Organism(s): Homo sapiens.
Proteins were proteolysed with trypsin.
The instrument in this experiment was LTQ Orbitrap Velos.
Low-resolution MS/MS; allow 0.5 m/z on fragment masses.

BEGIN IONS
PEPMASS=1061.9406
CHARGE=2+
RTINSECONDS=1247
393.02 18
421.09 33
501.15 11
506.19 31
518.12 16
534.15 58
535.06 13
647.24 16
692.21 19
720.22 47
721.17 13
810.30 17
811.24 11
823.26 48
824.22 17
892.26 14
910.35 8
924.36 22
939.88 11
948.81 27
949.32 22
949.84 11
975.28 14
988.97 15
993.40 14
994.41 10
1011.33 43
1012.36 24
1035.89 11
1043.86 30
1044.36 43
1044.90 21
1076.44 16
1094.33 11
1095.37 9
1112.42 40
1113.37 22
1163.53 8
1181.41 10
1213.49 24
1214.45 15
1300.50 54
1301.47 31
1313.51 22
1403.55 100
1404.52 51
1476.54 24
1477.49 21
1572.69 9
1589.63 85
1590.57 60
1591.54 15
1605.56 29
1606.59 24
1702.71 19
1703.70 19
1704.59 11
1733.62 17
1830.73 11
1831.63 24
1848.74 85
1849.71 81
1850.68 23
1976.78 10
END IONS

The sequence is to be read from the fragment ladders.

The uncharged mass of the precursor at m/z 1061.9406 (2+) is 2121.867 Da.

y ions: C-terminus first, starting mass water plus a proton (19.018):
y? 518.12: +499.10 = an open gap
y? 647.24: +129.12 = E
y? 810.30: +163.06 = Y
y? 924.36: +114.06 = N
y? 1112.42: +188.06 = possibly G + M, or S + T (order not shown)
y? 1213.49: +101.07 = T
y? 1300.50: +87.01 = S
y? 1403.55: +103.05 = C
y? 1589.63: +186.08 = W
y? 1702.71: +113.08 = L/I
Remaining mass between the last y ion and MH+: 420.16 = an open gap

b fragments, read from the N-terminus, starting with one proton (1.007):
b? 421.09: +420.08 = an open gap
b? 534.15: +113.06 = L/I
b? 720.22: +186.07 = W
b? 823.26: +103.04 = C
b? 910.35: +87.09 = S
b? 1313.51: +403.16 = an open gap
b? 1476.54: +163.03 = Y
b? 1605.56: +129.02 = E
b? 1733.62: +128.06 = K/Q
b? 1848.74: +115.12 = D
b? 1976.78: +128.04 = K/Q
Step from the last b ion to MH+ less water: 128.08 = K/Q

What the steps support is <gap 420.08>LWCST<gap 188.06>NYE(K/Q)D(K/Q)(K/Q); they leave the rest open. Leu and Ile weigh the same, so both are written L.

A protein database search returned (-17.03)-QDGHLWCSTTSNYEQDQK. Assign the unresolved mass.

(-17.03)-QDGH accounts for the 420.08 gap (calc. 420.139).
TS accounts for the 188.06 gap (calc. 188.080).
Whole peptide: calculated 2121.870 Da, measured 2121.867.

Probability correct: 99%
Assigned peaks:
393.02,a4
421.09,b4
501.15,y4-NH3
506.19,a5 or b9++
518.12,y4
534.15,b5
535.06,b5 13C
647.24,y5
692.21,a6
720.22,b6
721.17,b6 13C
810.30,y6
811.24,y6 13C
823.26,b7
824.22,b7 13C
892.26,b8-H2O
910.35,b8
924.36,y7
939.88,y16-H2O++
948.81,y16++
988.97,b17++
993.40,y8-H2O or b9-H2O
1011.33,y8 or b9
1094.33,b10-H2O or y9-H2O
1112.42,y9
1113.37,y9 13C
1181.41,b11-H2O
1213.49,y10
1214.45,y10 13C
1300.50,y11
1301.47,y11 13C
1313.51,b12
1403.55,y12
1404.52,y12 13C
1476.54,b13
1477.49,b13 13C
1589.63,y13
1590.57,y13 13C
1605.56,b14
1606.59,b14 13C
1702.71,y14
1703.70,y14 13C
1733.62,b15
1830.73,b16-H2O
1831.63,b16-NH3
1848.74,b16
1849.71,b16 13C
1976.78,b17